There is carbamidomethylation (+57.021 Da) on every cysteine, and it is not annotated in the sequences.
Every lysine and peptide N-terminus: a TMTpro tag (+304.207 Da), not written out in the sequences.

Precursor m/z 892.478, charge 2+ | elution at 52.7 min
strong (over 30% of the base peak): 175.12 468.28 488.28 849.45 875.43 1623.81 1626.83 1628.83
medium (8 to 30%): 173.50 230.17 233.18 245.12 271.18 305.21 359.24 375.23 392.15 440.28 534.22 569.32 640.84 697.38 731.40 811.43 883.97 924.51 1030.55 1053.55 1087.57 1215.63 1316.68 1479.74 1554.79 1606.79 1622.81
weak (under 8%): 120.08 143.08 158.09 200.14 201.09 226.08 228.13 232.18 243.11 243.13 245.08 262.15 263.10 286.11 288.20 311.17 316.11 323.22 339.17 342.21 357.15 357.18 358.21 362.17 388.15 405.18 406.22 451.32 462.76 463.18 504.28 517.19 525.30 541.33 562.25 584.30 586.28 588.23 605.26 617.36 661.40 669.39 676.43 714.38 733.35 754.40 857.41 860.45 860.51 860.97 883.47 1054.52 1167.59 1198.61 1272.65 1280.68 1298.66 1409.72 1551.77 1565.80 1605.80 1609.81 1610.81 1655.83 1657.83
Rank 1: YTQGGLENLELSR
Match confidence: confident, 99%
Mods: only the fixed ones
Elemental formula: C71[13C]7H127N19[15N]2O26
Monoisotopic mass: 1782.9437 Da
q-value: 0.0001
Protein: ER membrane protein complex subunit 2 (Emc2, B0BNG0)
Position in protein: 200-212
Protein's organism: Rattus norvegicus
Residues whose order the peaks leave open: none
Peak identities: 158.09: y1-NH3; 175.12: y1; 228.13: internal GGL; 243.11: internal QGG; 245.12: y2-NH3; 262.15: y2; 305.21: cleaved tag; 339.17: internal LEN-H2O; 357.18: internal LEN; 358.21: y3-NH3; 375.23: y3; 440.28: a1; 468.28: b1; 504.28: y4; 541.33: a2; 569.32: b2; 617.36: y5; 669.39: a3; 697.38: b3; 714.38: y6-NH3; 731.40: y6; 754.40: b4; 811.43: b5; 860.45: y7; 883.47: p-H2O²⁺; 883.97: p-NH3²⁺; 924.51: b6; 1030.55: y9; 1053.55: b7; 1087.57: y10; 1167.59: b8; 1198.61: y11-NH3; 1215.63: y11; 1280.68: b9; 1298.66: y12-H2O; 1316.68: y12; 1409.72: b10

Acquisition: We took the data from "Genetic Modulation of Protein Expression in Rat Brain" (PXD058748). This sample is of Rattus norvegicus origin. Recorded for this sample: material: whole brain. Digestion was done with trypsin. For these measurements the instrument was Orbitrap Fusion and fragmentation was done by HCD.